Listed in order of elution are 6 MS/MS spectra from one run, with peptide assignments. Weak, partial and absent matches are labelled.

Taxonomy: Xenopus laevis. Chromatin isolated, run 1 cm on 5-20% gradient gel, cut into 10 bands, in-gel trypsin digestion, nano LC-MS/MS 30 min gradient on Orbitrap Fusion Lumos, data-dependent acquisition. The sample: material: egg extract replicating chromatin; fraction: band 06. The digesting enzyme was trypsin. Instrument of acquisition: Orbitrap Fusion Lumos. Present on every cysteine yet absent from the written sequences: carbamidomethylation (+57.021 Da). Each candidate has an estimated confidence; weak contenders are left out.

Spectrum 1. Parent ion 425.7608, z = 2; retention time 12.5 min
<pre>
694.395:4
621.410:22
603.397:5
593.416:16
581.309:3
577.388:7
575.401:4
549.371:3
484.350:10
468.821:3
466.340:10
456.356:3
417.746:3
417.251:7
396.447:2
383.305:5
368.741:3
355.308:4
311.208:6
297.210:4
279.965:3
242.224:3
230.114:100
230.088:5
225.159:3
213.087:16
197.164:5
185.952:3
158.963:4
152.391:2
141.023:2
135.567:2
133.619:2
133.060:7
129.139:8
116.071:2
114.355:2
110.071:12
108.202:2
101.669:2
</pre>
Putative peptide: no confident match

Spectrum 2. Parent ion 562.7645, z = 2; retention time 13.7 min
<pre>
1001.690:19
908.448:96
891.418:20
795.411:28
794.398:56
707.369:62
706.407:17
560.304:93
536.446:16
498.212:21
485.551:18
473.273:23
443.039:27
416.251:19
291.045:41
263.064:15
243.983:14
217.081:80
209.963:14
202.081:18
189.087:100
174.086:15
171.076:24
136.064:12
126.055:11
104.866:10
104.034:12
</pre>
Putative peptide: SENSFSGPTAK
Reliability: very strong, 99%
Next best: none
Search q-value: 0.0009
Explained peaks: 174.086 internal-NS-CO; 189.087 a2; 202.081 internal-NS; 217.081 b2; 416.251 y4; 473.273 y5; 560.304 y6; 707.369 y7; 794.398 y8; 891.418 y9-NH3; 908.448 y9

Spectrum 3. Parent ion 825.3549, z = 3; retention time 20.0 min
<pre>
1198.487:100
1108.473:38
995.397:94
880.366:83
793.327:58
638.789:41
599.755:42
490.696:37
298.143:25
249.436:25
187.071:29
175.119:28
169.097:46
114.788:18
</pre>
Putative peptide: DAGEFAHHDFAPALDSGTSEEDR
Reliability: strong, 90%
Next best: none
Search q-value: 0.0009
Explained peaks: 169.097 internal-AP; 175.119 y1; 187.071 b2; 490.696 b9++; 599.755 b11++; 638.789 y12++; 793.327 y7; 880.366 y8; 995.397 y9; 1108.473 y10; 1198.487 b11

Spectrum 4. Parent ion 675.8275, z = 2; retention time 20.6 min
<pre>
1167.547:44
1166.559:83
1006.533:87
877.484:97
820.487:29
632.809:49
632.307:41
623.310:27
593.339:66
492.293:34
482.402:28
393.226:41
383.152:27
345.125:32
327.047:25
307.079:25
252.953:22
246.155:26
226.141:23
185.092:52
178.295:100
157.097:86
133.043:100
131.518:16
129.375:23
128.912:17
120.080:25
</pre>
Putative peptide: SPCEGNLTVFAR
Reliability: very strong, 99%
Next best: none
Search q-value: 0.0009
Explained peaks: 120.080 imm F; 133.043 imm C(cam); 157.097 a2; 185.092 b2; 246.155 y2; 345.125 b3; 393.226 y3; 492.293 y4; 593.339 y5; 623.310 y11-H2O++; 632.307 y11++; 632.809 y11++ isotope; 877.484 y8; 1006.533 y9; 1166.559 y10

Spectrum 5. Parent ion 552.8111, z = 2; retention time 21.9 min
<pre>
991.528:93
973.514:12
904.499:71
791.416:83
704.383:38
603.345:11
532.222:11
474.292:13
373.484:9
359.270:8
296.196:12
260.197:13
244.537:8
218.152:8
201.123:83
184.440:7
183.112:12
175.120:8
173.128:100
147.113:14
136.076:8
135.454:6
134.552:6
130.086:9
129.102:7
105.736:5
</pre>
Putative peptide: ISLSTEDVLK
Reliability: very strong, 99%
Next best: none
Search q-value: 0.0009
Explained peaks: 129.102 y1-H2O; 130.086 y1-NH3; 147.113 y1; 173.128 a2; 183.112 b2-H2O; 201.123 b2; 260.197 y2; 296.196 b3-H2O; 359.270 y3; 474.292 y4; 704.383 y6; 791.416 y7; 904.499 y8; 973.514 y9-H2O; 991.528 y9

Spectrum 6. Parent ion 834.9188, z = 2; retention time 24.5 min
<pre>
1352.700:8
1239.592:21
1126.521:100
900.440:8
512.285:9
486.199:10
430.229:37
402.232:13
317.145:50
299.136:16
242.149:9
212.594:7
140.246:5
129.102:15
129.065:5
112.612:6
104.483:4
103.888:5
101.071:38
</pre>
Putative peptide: TSQIIPEMQEAFFK
Reliability: strong, 90%
Next best: none
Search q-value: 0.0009
Explained peaks: 101.071 imm Q; 129.102 y1-H2O; 242.149 internal-QI; 299.136 b3-H2O; 317.145 b3; 402.232 a4; 430.229 b4; 486.199 internal-PEMQ; 512.285 y4; 900.440 b8; 1126.521 y9; 1239.592 y10; 1352.700 y11